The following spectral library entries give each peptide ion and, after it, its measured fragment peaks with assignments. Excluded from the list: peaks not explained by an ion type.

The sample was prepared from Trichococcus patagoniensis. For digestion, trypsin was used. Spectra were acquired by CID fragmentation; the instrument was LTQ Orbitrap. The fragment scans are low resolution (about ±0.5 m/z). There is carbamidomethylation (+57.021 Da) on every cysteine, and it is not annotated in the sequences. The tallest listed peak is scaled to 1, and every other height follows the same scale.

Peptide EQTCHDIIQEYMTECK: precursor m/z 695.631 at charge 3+
(307.18,0.18)(y2+) (480.63,0.13)(y7++) (537.16,0.56)(y4+) (544.65,0.62)(y8++) (601.10,0.26)(y9++)
(627.71,0.82)(b10++) (638.16,0.17)(b5-H2O+) (668.11,0.84)(y5+) (709.17,0.72)(b11++) (825.10,0.42)(b13++)
(831.21,1.00)(y6+) (884.25,0.55)(b7+) (1125.42,0.12)(b9+)
ID confidence: almost certain

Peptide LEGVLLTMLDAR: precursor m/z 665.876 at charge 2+
(215.03,0.04)(a2+) (243.13,0.11)(b2+) (299.91,0.03)(b3+) (361.14,0.23)(y3+) (370.93,0.41)(a4+)
(380.96,0.05)(b4-H2O+) (398.99,0.29)(b4+) (474.35,0.30)(y4+) (484.21,0.13)(a5+) (511.89,0.32)(b5+)
(535.84,0.09)(y10-H2O++) (605.23,0.37)(y5+) (625.03,0.61)(b6+) (656.74,0.37)(p-H2O++) (706.22,1.00)(y6+)
(708.10,0.09)(b7-H2O+) (726.23,0.15)(b7+) (819.12,0.40)(y7+) (857.05,0.15)(b8+) (932.51,0.69)(y8+)
(952.36,0.25)(b9-H2O+) (970.24,0.32)(b9+) (1067.51,0.05)(b10-H2O+) (1085.18,0.42)(b10+) (1088.53,0.37)(y10+)
ID confidence: almost certain

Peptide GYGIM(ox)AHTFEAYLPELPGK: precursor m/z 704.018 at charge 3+
(597.86,0.19)(b11++) (640.37,0.53)(y6+) (641.41,0.04)(y6+ iso1) (679.00,0.39)(b12++ or y18-H2O+++) (726.70,0.16)(b13-H2O++)
(735.66,1.00)(b13++) (847.32,0.25)(b8+) (848.35,0.12)(b8+ iso1) (860.44,0.07)(y15++) (905.19,0.30)(b16++)
(982.48,0.07)(b18++) (1194.49,0.07)(b11+) (1357.65,0.05)(b12+) (1470.52,0.07)(b13+)
ID confidence: almost certain

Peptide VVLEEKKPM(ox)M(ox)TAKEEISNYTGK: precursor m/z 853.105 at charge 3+
(787.06,1.00)(y20+++) (826.44,0.91)(b7+) (911.35,0.27)(y8+) (912.42,0.13)(y8+ iso1) (930.56,0.71)(y16++)
(1040.30,0.40)(y9+) (1041.35,0.12)(y9+ iso1) (1059.06,0.56)(y18++)
ID confidence: almost certain

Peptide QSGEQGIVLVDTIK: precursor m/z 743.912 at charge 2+
(512.01,0.03)(b5-H2O+) (575.08,0.07)(y5+) (682.96,0.25)(b7-NH3+) (688.17,0.16)(y6+) (734.73,1.00)(p-H2O++)
(787.26,0.24)(y7+) (799.21,0.10)(b8+) (900.42,0.14)(y8+) (957.46,0.34)(y9+) (1085.19,0.16)(y10+)
(1086.19,0.09)(y10+ iso1) (1227.15,0.09)(b12+)
ID confidence: almost certain